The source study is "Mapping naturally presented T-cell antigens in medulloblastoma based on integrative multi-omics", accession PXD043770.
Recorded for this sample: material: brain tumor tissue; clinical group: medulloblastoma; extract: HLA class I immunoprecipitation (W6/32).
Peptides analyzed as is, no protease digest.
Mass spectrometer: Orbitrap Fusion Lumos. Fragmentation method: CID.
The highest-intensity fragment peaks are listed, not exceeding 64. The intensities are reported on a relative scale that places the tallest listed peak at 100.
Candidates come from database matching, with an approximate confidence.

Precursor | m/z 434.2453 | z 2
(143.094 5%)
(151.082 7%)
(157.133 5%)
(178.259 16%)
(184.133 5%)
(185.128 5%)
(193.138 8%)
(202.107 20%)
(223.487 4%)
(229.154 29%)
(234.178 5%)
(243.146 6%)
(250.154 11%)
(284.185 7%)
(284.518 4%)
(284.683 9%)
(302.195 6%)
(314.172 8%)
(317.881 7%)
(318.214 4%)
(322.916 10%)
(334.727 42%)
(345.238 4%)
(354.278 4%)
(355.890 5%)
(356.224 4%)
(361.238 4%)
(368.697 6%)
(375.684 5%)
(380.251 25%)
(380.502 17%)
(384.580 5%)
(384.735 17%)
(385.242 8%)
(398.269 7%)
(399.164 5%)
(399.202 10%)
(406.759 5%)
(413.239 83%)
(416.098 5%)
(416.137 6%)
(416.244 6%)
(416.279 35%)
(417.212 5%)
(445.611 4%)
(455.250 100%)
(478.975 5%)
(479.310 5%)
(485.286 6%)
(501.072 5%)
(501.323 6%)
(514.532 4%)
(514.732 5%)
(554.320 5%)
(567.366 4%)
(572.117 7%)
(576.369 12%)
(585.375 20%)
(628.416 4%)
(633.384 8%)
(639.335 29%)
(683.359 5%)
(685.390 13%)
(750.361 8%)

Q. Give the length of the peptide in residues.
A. Peptide length = 8 residues.

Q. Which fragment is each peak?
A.
* 229.154 = y(2) +PL
* 455.250 = y(4) +PE
* 554.320 = y(5) +V
* 683.359 = y(6) +E
* 185.128 = b(2) +AL
* 314.172 = b(3) +E
* 413.239 = b(4) +V
* 639.335 = b(6) +PE
* 157.133 = a(2)
* 385.242 = a(4)

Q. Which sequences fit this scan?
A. ALEVPEPL (98%)

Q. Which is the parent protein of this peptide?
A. RNA-binding protein 42 (RBM42, Q9BTD8), residues 337 to 344.